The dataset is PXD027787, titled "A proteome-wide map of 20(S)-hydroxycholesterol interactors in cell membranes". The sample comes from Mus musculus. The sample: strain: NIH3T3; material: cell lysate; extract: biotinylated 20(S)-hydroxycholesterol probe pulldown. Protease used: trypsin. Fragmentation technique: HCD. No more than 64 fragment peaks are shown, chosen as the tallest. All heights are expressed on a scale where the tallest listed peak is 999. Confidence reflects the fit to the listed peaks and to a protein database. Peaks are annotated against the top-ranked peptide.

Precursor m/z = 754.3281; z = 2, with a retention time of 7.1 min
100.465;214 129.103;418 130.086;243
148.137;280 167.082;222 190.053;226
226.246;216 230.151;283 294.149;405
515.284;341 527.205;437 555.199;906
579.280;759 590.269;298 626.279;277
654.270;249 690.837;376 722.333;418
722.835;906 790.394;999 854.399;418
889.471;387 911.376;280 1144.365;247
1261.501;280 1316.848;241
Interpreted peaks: 294.149 y2 | 579.280 y5 | 854.399 y8 | 190.053 b1 | 555.199 b4 | 654.270 b5 | 129.103 y1-H2O | 130.086 y1-NH3 | 230.151 y2-CH4SO | 515.284 y5-CH4SO | 790.394 y8-CH4SO | 889.471 y9-CH4SO | 590.269 b5-CH4SO | 911.376 b8-H2O | 527.205 a4 | 722.333 prec-CH4SO++
Candidates: {"[Acetyl]-M[Oxidation]NNHVSSTPSTM[Oxidation]K": "fairly confident"}
Mods: acetylation on the N-terminus, oxidation on M1 and oxidation on M12; Bond coverage: 5 of 12; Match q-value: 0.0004; Organism: Mus musculus; Neutral mass: 1506.642 Da; Residues whose order the peaks leave open: N2-H4, S6-T8, P9-T11, M12-K13